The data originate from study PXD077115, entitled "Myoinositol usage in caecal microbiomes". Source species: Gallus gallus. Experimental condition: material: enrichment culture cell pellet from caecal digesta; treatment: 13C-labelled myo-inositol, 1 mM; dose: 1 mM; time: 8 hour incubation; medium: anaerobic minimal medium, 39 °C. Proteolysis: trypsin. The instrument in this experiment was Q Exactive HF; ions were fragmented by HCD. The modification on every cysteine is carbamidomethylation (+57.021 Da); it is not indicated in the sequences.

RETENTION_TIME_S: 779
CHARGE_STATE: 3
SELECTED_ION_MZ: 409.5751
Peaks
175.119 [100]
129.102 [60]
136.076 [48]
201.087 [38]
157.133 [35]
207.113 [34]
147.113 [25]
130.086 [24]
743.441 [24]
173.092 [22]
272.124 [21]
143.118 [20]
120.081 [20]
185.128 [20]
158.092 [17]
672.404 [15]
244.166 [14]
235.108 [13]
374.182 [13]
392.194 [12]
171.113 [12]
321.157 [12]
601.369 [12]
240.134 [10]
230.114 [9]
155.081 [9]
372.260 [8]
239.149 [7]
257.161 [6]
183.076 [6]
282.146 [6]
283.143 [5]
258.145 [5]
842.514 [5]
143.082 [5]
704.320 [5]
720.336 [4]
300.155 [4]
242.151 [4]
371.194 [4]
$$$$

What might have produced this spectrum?
LAEAVAATQKPK (confident)

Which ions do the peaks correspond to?
y1-H2O at 129.102, y1-NH3 at 130.086, y1 at 147.113, a2 at 157.133, b2 at 185.128, y4-NH3²⁺ at 242.151, y2 at 244.166, AEA internal at 272.124, EAV-H2O internal at 282.146, EAV internal at 300.155, AEAV internal at 371.194, y3 at 372.260, y5 at 601.369, y6 at 672.404, y7 at 743.441, y8 at 842.514

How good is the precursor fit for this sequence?
The deviation from the calculated m/z of 409.5750 is +0.4 ppm.

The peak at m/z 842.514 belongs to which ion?
It is y8 at m/z 842.514: the last 8 residues (VAATQKPK), charge 1+.

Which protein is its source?
Tudor-interacting repair regulator protein (NUDT16L1, Q9IAY5), residues 210 to 221.

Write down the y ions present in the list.
y1, y2, y3, y5, y6, y7 and y8.